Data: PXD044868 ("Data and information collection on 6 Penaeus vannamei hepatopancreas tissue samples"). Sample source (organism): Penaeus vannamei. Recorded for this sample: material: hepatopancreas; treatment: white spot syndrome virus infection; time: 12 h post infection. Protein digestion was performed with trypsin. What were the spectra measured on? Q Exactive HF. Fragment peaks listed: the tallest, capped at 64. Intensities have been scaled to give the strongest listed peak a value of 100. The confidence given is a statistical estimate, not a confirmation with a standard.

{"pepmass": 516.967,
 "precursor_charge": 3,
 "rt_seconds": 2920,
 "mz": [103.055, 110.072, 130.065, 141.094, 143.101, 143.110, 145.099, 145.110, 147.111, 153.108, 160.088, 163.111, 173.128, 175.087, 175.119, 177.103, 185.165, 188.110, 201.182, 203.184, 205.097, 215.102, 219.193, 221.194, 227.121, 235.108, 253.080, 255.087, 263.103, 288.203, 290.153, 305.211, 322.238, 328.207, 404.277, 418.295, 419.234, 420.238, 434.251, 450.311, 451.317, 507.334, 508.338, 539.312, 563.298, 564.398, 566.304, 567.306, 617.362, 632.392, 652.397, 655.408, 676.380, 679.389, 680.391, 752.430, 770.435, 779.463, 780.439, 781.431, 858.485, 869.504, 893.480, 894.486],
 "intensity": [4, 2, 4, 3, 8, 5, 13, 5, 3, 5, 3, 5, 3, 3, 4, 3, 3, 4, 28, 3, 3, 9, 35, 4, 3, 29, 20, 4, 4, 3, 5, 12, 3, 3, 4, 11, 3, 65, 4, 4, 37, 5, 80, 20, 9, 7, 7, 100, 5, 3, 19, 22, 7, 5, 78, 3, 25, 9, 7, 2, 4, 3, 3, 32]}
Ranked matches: {"[+304.2054]-DFLVDFGK[+304.2054]": "99%"}
Formula: C59[13C]14H113N15[15N]2O19
Monoisotopic mass: 1547.8809 Da
From protein: Putative selenium-binding protein 1 (C7M84_005089, A0A3R7PLZ1)
Location: 193-200
Protein's organism: Penaeus vannamei
Precursor neutral mass: 1547.879 Da
Order taken from the database: none
Fragment annotation: 177.103: internal FG-CO | 205.097: internal FG | 215.102: internal VD | 235.108: internal DF-CO | 263.103: internal DF | 305.211: tag ion | 328.207: y3++ | 420.238: b1 | 451.317: y1 | 508.338: y2 | 539.312: a2 | 567.306: b2 | 652.397: a3 | 655.408: y3 | 680.391: b3 | 752.430: y4-H2O | 770.435: y4 | 779.463: b4 | 869.504: y5 | 894.486: b5